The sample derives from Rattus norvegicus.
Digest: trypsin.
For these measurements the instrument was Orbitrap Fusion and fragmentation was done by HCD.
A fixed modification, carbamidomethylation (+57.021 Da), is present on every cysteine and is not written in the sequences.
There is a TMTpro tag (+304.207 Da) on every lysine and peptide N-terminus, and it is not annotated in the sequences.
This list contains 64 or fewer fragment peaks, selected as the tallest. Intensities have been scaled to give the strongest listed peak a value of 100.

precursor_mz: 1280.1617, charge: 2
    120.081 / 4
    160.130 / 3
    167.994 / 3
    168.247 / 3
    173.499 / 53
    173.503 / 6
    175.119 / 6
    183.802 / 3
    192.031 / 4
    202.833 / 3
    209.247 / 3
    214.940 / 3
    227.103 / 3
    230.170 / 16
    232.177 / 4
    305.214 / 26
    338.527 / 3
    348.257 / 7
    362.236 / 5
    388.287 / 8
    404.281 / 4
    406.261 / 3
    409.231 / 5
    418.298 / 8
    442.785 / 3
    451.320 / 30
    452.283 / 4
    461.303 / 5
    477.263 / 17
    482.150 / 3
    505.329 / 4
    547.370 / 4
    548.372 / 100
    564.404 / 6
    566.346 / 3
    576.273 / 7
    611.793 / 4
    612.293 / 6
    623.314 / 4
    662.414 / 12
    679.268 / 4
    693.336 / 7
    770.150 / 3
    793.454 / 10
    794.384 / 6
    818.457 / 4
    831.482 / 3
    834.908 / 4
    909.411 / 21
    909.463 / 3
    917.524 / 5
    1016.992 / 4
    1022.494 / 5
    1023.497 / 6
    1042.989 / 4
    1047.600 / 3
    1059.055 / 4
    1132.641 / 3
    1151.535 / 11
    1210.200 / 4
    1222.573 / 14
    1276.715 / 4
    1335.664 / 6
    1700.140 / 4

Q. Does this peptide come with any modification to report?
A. Modifications to report: none.

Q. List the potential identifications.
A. GDSETDLEALFNAVMNPK - 99%

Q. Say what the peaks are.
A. y2 at 548.37; y1 at 451.32; intact tag at 305.21; b6 at 909.41; b2 at 477.26; b9 at 1222.57; y3 at 662.41; b8 at 1151.54; y4 at 793.45; b4 at 693.34; b5 at 794.38; b10 at 1335.66; b1 at 362.24; b7 at 1022.49; F immonium at 120.08

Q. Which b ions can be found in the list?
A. b1, b2, b4, b5, b6, b7, b8, b9 and b10.

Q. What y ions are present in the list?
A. y1, y2, y3 and y4.

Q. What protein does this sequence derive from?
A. Transcriptional coactivator YAP1 (Yap1, Q2EJA0), residues 44 to 61; it is shared, with other genes numbering 1.